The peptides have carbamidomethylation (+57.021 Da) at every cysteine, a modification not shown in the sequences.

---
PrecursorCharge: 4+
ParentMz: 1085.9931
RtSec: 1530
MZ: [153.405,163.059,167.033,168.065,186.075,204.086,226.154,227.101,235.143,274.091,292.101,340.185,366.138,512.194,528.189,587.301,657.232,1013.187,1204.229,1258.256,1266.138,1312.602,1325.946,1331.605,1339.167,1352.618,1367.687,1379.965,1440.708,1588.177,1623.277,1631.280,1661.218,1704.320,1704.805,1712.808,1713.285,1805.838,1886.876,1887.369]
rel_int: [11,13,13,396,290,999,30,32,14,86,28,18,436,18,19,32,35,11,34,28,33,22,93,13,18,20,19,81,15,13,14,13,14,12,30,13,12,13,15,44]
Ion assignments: no ion series assigned
Peptide call: not identified
Measured neutral mass: 4339.943 Da

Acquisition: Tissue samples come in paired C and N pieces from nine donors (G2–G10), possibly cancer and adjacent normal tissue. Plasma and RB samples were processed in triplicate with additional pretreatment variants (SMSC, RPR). Proteins were cut into peptides with trypsin. The fragments were produced by HCD.